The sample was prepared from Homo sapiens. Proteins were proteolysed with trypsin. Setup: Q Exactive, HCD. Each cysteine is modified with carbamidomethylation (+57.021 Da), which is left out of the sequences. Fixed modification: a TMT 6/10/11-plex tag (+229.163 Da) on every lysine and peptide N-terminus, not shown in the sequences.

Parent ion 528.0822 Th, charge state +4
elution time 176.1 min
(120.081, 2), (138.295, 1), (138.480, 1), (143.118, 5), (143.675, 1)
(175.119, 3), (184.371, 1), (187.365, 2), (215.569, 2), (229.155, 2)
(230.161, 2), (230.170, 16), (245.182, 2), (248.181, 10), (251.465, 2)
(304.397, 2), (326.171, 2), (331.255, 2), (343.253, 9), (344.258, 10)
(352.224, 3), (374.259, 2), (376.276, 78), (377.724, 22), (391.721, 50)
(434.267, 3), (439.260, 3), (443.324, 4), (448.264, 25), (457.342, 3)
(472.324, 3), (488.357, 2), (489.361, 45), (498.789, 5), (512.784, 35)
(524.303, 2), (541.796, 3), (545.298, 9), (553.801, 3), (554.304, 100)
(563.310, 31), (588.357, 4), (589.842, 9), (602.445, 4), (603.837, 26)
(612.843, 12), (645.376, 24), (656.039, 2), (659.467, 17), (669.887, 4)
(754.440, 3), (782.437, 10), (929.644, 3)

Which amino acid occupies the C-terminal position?
Lysine, symbol K.

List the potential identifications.
SALSGHLETVILGLLK
Certainty: very strong

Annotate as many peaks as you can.
230.170 [intact tag] | 245.182 [y2^2] | 376.276 [y1] | 391.721 [b6^2] | 439.260 [b7-H2O^2] | 443.324 [y6^2] | 448.264 [b7^2] | 489.361 [y2] | 512.784 [b8^2] | 554.304 [b9-H2O^2] | 563.310 [b9^2] | 588.357 [b4] | 602.445 [y3] | 603.837 [b10-H2O^2] | 612.843 [b10^2] | 645.376 [b5] | 659.467 [y4] | 754.440 [b13^2] | 782.437 [b6]

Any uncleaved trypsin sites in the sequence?
Zero missed sites.

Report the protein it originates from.
Annexin A2 (ANXA2, P07355), residues 89 to 104 (shared; other genes: 1).

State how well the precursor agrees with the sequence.
Calc. m/z 528.0816, error +1.1 ppm.